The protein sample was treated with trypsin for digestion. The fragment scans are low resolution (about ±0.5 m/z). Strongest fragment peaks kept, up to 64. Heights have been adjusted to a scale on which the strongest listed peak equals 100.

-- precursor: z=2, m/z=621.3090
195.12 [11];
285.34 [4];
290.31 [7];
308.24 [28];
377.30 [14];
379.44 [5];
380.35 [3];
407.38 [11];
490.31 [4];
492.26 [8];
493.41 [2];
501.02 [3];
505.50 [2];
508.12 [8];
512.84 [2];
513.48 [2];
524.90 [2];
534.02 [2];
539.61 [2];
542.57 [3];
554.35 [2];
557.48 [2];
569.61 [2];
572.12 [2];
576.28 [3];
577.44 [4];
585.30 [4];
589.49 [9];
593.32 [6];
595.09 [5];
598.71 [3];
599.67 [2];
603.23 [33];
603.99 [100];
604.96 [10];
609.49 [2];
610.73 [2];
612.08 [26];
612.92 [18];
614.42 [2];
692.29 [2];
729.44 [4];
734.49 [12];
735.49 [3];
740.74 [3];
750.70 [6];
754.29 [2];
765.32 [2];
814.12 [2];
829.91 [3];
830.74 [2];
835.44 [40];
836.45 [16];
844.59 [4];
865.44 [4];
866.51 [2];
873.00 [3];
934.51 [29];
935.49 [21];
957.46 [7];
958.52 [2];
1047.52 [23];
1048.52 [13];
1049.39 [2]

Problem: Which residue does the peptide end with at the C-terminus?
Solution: Arginine, R.

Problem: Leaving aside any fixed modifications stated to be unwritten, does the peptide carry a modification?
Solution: No, nothing to report.

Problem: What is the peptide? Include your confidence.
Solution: GHLVTLEDSDR (very high, 99%)

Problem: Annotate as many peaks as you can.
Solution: 835.44 (y7+), 603.23 (b6-H2O+ or y5-H2O+), 934.51 (y8+), 308.24 (b3+), 1047.52 (y9+), 935.49 (y8+ iso1), 836.45 (y7+ iso1), 377.30 (y3+), 1048.52 (y9+ iso1), 734.49 (y6+), 195.12 (b2+), 407.38 (b4+), 508.12 (b5+), 492.26 (y4+), 379.44 (a4+), 865.44 (b8+), 490.31 (b5-H2O+), 735.49 (y6+ iso1), 493.41 (y4+ iso1), 866.51 (b8+ iso1)

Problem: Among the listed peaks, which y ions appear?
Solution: y3, y4, y6, y7, y8 and y9.

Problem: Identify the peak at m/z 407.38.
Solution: The m/z 407.38 peak is b4+, meaning the first 4 residues (GHLV), charge 1+.

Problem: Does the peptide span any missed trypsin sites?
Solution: Missed sites: 0.